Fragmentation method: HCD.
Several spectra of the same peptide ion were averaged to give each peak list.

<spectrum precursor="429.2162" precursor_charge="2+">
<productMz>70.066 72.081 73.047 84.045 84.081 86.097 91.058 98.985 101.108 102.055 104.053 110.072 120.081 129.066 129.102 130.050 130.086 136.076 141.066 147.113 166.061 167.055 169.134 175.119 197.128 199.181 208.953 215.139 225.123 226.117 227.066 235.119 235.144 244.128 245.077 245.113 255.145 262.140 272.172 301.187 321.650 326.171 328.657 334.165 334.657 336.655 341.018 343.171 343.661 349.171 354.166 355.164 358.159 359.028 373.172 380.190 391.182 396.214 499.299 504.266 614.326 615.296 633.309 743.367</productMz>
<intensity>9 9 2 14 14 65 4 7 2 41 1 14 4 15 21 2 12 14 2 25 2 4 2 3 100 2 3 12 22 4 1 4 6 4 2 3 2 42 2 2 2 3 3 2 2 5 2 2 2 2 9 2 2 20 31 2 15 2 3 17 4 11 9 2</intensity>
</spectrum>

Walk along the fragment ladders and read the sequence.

The precursor, m/z 429.2162 with charge state 2+, has neutral mass 856.418 Da.

Beginning at water plus a proton (19.018), read the y ions from the C-terminus:
y1 147.113: +128.095 = K
y2 262.140: +115.027 = D
y3 391.182: +129.042 = E
y4 504.266: +113.084 = L/I
y5 633.309: +129.043 = E
From: last y ion; to: whole peptide (MH+); difference: 224.12 = a stretch that the mass alone does not identify

b series, N-terminal residue first, counted from a proton (1.007):
b(n) 225.123: +224.116 = a stretch that the mass alone does not identify
b(n) 354.166: +129.043 = E

So far the sequence reads [224.116]ELEDK, with masses in place of the unread parts. L = Leu or Ile.

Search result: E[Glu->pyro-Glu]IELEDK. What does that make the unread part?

E[Glu->pyro-Glu]I accounts for the 224.116 gap (calc. 224.116).
Its calculated mass is 856.418 Da, and the precursor gives 856.418.

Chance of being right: 0.99
Fragment ions: 147.113: y1 | 262.140: y2 | 391.182: y3 | 504.266: y4 | 633.309: y5 | 225.123: b2 | 354.166: b3 | 129.102: y1-18 | 130.086: y1-17 | 244.128: y2-18 | 245.113: y2-17 | 373.172: y3-18 | 615.296: y5-18 | 84.045: a1 | 197.128: a2 | 326.171: a3 | 227.066: int. ED-18 | 245.077: int. ED | 358.159: int. LED | 84.081: immonium K-17 | 86.097: immonium L/I | 101.108: immonium K | 102.055: immonium E | 355.164: b3 isotope